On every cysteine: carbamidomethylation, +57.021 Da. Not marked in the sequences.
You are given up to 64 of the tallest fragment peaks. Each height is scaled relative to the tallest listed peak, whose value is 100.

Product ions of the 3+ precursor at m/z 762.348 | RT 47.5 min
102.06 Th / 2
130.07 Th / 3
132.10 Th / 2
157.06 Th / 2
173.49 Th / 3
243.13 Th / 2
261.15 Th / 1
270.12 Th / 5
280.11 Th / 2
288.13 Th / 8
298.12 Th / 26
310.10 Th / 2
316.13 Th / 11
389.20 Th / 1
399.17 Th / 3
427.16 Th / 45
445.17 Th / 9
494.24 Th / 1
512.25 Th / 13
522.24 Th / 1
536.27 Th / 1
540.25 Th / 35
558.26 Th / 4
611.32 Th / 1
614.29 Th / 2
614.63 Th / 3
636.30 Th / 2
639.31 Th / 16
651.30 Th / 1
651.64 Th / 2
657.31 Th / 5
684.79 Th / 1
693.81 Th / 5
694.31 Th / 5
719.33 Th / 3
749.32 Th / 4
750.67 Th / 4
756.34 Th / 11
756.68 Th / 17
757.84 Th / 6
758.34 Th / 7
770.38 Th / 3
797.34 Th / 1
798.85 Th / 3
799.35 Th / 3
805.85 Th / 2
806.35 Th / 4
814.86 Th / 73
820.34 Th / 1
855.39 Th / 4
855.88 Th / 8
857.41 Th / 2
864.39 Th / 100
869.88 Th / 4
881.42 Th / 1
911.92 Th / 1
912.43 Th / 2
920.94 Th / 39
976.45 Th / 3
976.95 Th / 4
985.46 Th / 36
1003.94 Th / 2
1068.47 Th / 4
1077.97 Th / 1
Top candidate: EWEIVNQDNHYSPHFQEI
Confidence: almost certain, 99%
Mods: none
Calculated monoisotopic mass: 2284.0185 Da
Matched intensity: 88%
From protein: Dopamine beta-hydroxylase (DBH, P09172)
Location: 430-447
Taxon: Homo sapiens
Neutral mass: 2284.022 Da
Residues whose order the peaks leave open: E1-W2, N9-S12, P13-H14
Peak labels:
102.06 Th / 2 a1
130.07 Th / 3 n/a
132.10 Th / 2 y1
157.06 Th / 2 n/a
173.49 Th / 3 n/a
243.13 Th / 2 y2-H2O
261.15 Th / 1 y2
270.12 Th / 5 n/a
280.11 Th / 2 n/a
288.13 Th / 8 a2
298.12 Th / 26 b2-H2O
310.10 Th / 2 n/a
316.13 Th / 11 b2
389.20 Th / 1 y3
399.17 Th / 3 n/a
427.16 Th / 45 b3-H2O
445.17 Th / 9 b3
494.24 Th / 1 n/a
512.25 Th / 13 n/a
522.24 Th / 1 n/a
536.27 Th / 1 y4
540.25 Th / 35 b4-H2O
558.26 Th / 4 b4
611.32 Th / 1 n/a
614.29 Th / 2 y15(3+)
614.63 Th / 3 y15(3+) iso1
636.30 Th / 2 y10(2+)
639.31 Th / 16 b5-H2O
651.30 Th / 1 n/a
651.64 Th / 2 n/a
657.31 Th / 5 n/a
684.79 Th / 1 n/a
693.81 Th / 5 y11(2+)
694.31 Th / 5 y11(2+) iso1
719.33 Th / 3 n/a
749.32 Th / 4 b12-H2O(2+)
750.67 Th / 4 n/a
756.34 Th / 11 precursor-H2O(3+)
756.68 Th / 17 precursor-NH3(3+)
757.84 Th / 6 y12(2+)
758.34 Th / 7 y12(2+) iso1
770.38 Th / 3 y6
797.34 Th / 1 n/a
798.85 Th / 3 n/a
799.35 Th / 3 n/a
805.85 Th / 2 y13-H2O(2+)
806.35 Th / 4 y13-NH3(2+)
814.86 Th / 73 y13(2+)
820.34 Th / 1 n/a
855.39 Th / 4 y14-H2O(2+)
855.88 Th / 8 y14-NH3(2+)
857.41 Th / 2 n/a
864.39 Th / 100 y14(2+)
869.88 Th / 4 n/a
881.42 Th / 1 b7-H2O
911.92 Th / 1 n/a
912.43 Th / 2 y15-NH3(2+)
920.94 Th / 39 y15(2+)
976.45 Th / 3 y16-H2O(2+)
976.95 Th / 4 y16-NH3(2+)
985.46 Th / 36 y16(2+)
1003.94 Th / 2 b16-H2O(2+)
1068.47 Th / 4 b17-H2O(2+)
1077.97 Th / 1 n/a

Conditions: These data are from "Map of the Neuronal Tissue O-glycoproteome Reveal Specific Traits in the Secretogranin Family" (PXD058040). Species of origin: Homo sapiens. The sample: strain: SH-SY5Y; material: conditioned culture medium (secretome); genotype: wild type; medium: serum-free RPMI. enzyme=trypsin. Instrument and fragmentation method: Orbitrap Fusion, HCD.